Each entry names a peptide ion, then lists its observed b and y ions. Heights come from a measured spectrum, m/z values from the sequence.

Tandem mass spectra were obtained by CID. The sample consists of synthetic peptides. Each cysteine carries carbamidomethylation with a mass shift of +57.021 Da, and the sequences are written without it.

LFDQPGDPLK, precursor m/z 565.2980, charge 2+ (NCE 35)
626.351 1.000 y6, 869.436 0.968 y8, 504.245 0.418 b4, 357.250 0.384 y3, 870.399 0.376 b8
261.160 0.324 b2, 773.346 0.319 b7, 376.187 0.161 b3, 754.409 0.143 y7, 508.756 0.085 y9++
983.483 0.052 b9, 529.298 0.046 y5, 1016.505 0.045 y9, 472.277 0.033 y4, 435.222 0.031 y8++
658.320 0.015 b6, 601.298 0.015 b5, 260.197 0.009 y2, 313.679 0.002 y6++, 265.153 0.001 y5++

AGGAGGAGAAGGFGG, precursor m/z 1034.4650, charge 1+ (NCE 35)
902.411 1.000 b13, 778.348 0.450 y11, 906.406 0.340 y13, 593.268 0.316 y8, 641.300 0.315 b10
959.433 0.290 b14, 721.326 0.210 y10, 755.343 0.165 b12, 570.263 0.151 b9, 664.305 0.125 y9
849.385 0.123 y12, 698.322 0.108 b11, 465.209 0.070 y6, 536.246 0.068 y7, 963.428 0.042 y14
499.226 0.039 b8, 394.172 0.024 y5, 442.204 0.022 b7, 371.167 0.013 b6, 314.146 0.007 b5
337.151 0.002 y4

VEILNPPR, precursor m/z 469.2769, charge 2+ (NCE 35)
369.224 1.000 y3, 709.436 0.965 y6, 229.118 0.565 b2, 483.267 0.535 y4, 569.329 0.506 b5
596.352 0.453 y5, 342.202 0.288 b3, 455.286 0.251 b4, 355.221 0.130 y6++, 419.743 0.071 y7++
838.478 0.034 y7, 272.172 0.027 y2, 175.119 0.016 y1, 666.382 0.012 b6, 763.435 0.007 b7
298.679 0.005 y5++, 242.137 0.002 y4++

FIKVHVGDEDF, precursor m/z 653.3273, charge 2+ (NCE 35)
570.788 1.000 b10++, 1045.495 0.350 y9, 488.323 0.329 b4, 724.450 0.297 b6, 625.382 0.285 b5
523.251 0.258 y9++, 917.400 0.242 y8, 579.793 0.206 y10++, 818.332 0.196 y7, 681.273 0.175 y6
513.274 0.145 b9++, 896.499 0.142 b8, 582.204 0.093 y5, 261.160 0.083 b2, 448.753 0.064 b8++
1025.542 0.053 b9, 1140.568 0.048 b10, 281.113 0.046 y2, 781.472 0.045 b7, 389.255 0.041 b3
410.156 0.030 y3, 391.240 0.024 b7++, 525.183 0.020 y4, 313.195 0.014 b5++, 1158.579 0.013 y10
459.204 0.006 y8++, 362.729 0.002 b6++

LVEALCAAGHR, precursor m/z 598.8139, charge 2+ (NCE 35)
671.304 1.000 y6, 492.738 0.978 y9++, 784.388 0.551 y7, 984.468 0.482 y9, 511.274 0.450 y5
855.425 0.418 y8, 542.272 0.368 y10++, 369.199 0.352 y3, 440.236 0.296 y4, 413.239 0.269 b4
526.324 0.172 b5, 1022.509 0.159 b10, 757.391 0.146 b7, 828.428 0.145 b8, 342.202 0.135 b3
312.178 0.126 y2, 428.216 0.125 y8++, 213.160 0.119 b2, 256.140 0.118 y5++, 175.119 0.112 y1
686.354 0.106 b6, 885.450 0.105 b9, 392.698 0.052 y7++, 336.156 0.017 y6++

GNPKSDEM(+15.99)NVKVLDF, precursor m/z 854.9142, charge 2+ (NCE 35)
772.375 1.000 b14++, 769.382 0.518 y13++, 714.861 0.379 b13++, 658.319 0.277 b12++, 621.361 0.165 y5
1088.468 0.159 b10, 834.472 0.144 y7, 599.278 0.140 b6, 1312.609 0.127 y11, 728.321 0.104 b7
826.403 0.099 y14++, 1110.550 0.089 y9, 720.429 0.079 y6, 981.507 0.058 y8, 1216.563 0.051 b11
1225.577 0.041 y10, 493.266 0.038 y4, 613.292 0.035 y10++, 397.219 0.030 b4, 495.203 0.029 b9++
438.182 0.028 b8++, 989.399 0.024 b9, 1315.631 0.022 b12, 544.737 0.019 b10++, 656.808 0.017 y11++
875.356 0.015 b8, 394.197 0.015 y3, 281.113 0.013 y2, 364.664 0.012 b7++, 484.251 0.011 b5
1537.757 0.009 y13

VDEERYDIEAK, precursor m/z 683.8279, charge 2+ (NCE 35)
576.780 1.000 y9++, 1149.506 0.857 b9, 907.379 0.688 b7, 460.277 0.345 y4, 1220.543 0.308 b10
512.259 0.265 y8++, 218.150 0.219 y2, 1020.463 0.182 b8, 894.468 0.058 y7, 634.294 0.057 y10++
447.738 0.049 y7++, 575.257 0.048 b9++, 575.304 0.048 y5, 629.289 0.045 b5, 738.367 0.039 y6
347.193 0.037 y3, 792.352 0.029 b6, 1152.553 0.021 y9, 1023.511 0.021 y8, 473.188 0.019 b4
610.775 0.016 b10++, 454.193 0.013 b7++, 215.103 0.011 b2, 510.735 0.007 b8++, 344.145 0.006 b3
1267.580 0.005 y10, 315.148 0.002 b5++, 396.680 0.001 b6++, 369.687 0.001 y6++, 288.155 0.001 y5++

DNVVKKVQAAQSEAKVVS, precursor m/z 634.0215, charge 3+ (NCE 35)
798.939 1.000 b15++, 848.473 0.664 b16++, 898.007 0.414 b17++, 734.891 0.329 b14++, 786.459 0.235 y15++
719.393 0.183 y7, 329.146 0.173 b3, 699.373 0.171 b13++, 736.925 0.171 y14++, 230.077 0.169 b2
783.472 0.122 b7, 684.404 0.119 b6, 527.306 0.111 b10++, 591.336 0.103 b11++, 503.319 0.091 y5
428.214 0.078 b4, 847.452 0.061 y8, 205.118 0.044 y2, 918.489 0.043 y9, 672.878 0.041 y13++
1053.605 0.031 b10, 835.994 0.030 y16++, 911.531 0.030 b8, 982.568 0.029 b9, 989.526 0.024 y10
491.788 0.022 b9++, 432.282 0.020 y4, 456.269 0.015 b8++, 1181.664 0.015 b11, 304.187 0.014 y3
1268.696 0.007 b12, 459.748 0.006 y9++, 392.240 0.005 b7++, 1216.653 0.004 y12, 424.230 0.004 y8++
1117.585 0.002 y11, 1468.775 0.001 b14, 316.684 0.001 y6++